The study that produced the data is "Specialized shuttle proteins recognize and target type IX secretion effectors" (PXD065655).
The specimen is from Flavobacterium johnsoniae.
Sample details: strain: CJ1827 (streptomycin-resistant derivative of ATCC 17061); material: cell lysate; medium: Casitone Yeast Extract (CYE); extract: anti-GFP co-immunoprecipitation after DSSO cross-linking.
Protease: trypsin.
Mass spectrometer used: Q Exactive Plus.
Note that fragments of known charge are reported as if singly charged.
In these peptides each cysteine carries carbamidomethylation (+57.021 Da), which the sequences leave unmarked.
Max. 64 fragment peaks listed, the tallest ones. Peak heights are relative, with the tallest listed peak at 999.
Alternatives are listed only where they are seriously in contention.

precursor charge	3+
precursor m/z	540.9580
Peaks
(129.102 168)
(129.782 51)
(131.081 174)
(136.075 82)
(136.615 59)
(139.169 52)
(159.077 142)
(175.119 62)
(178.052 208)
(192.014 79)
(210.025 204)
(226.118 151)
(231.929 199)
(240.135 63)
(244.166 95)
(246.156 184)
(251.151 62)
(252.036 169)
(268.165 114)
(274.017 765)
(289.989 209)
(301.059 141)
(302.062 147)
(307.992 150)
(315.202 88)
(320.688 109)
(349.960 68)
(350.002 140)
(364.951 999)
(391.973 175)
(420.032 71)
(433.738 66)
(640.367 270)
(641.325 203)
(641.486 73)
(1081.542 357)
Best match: SAEKPQPAATPVEAPK (prob. 0.90)
Modifications: none
Theoretical neutral mass: 1619.8519 Da
Intensity explained: 21%
Source protein: WG repeat-containing protein (Fjoh_1108, A5FKY2)
Location: 372-387
Neutral mass: 1619.852 Da
Stretches of unproven order: S1-A2, E3-Q6, P7-T10, P11-E13, P15-K16
Explained peaks: {"y6": 640.37, "b6": 641.33, "a2": 131.08, "y1-H2O": 129.10, "b2": 159.08, "y6 2+": 320.69, "y2": 244.17, "y3": 315.20, "y9-NH3 2+": 433.74}